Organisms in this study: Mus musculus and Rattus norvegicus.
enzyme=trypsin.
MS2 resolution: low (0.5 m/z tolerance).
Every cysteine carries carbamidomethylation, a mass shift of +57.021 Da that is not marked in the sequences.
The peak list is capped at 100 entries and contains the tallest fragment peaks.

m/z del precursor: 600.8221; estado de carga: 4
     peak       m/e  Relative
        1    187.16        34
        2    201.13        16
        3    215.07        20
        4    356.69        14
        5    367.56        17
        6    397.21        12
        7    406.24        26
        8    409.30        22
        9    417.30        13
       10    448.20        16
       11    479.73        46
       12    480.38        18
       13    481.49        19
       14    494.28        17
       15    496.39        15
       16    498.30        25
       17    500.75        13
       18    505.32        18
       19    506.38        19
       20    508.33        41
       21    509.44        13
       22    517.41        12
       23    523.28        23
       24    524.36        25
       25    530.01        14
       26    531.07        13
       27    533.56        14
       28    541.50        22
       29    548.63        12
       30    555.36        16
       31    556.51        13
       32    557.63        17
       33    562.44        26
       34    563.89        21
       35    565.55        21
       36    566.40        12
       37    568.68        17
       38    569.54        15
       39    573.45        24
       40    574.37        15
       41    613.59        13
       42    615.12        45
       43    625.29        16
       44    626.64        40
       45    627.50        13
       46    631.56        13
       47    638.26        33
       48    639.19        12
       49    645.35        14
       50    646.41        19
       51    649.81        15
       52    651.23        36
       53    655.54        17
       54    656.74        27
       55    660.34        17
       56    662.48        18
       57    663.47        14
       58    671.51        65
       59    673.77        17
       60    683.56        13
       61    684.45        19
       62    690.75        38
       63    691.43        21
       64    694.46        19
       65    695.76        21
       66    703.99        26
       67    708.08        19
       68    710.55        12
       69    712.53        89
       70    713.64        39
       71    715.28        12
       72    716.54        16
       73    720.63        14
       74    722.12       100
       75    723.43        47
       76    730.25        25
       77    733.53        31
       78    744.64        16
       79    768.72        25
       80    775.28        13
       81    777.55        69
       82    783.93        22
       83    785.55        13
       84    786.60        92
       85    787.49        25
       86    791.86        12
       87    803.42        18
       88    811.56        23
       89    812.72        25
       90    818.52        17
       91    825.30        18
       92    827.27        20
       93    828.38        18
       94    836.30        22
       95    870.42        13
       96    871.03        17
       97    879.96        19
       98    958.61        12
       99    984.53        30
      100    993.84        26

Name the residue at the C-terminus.
K = lysine.

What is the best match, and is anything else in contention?
TLTVEVSVETIRNPQQEESLK
Reliability: fairly high, 95%

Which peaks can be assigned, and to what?
  733.53 y6
  615.12 y10++
  671.51 y11++
  786.60 y13++
  993.84 y17++
  215.07 b2
  730.25 b7
  187.16 a2
  479.73 y8++ or b9++
  722.12 y12++ or b13++
  958.61 y8 or b9

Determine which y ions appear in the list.
y6, y10, y11, y13 and y17.